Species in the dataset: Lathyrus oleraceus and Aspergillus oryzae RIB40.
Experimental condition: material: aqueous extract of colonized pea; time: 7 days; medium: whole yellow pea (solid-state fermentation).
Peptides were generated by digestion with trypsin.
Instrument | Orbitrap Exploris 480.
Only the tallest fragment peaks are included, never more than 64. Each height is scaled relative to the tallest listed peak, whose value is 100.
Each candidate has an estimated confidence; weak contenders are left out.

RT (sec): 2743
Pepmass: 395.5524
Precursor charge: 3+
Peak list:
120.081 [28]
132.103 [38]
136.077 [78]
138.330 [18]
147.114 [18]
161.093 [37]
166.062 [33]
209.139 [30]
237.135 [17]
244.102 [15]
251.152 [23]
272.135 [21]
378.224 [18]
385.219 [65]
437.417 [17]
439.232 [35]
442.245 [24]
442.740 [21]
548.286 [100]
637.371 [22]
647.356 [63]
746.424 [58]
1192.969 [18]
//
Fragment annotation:
ion	m/z
y2	272.14
y3	385.22
y4	548.29
y5	647.36
y6	746.42
y7^2	442.25
b4	439.23
b6	637.37
a2	161.09
internal-HV-28	209.14
internal-HV	237.14
internal-IH	251.15
imm(Y)	136.08
What it could be:
1. STIHVVYLD(-18.01)R (90%)
Calculated monoisotopic mass: 1183.6350 Da | Intensity explained: 72% | Bonds covered: 6 of 9 | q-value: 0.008 | Taxon: Aspergillus oryzae | Order taken from the database: S1-I3, D9-R10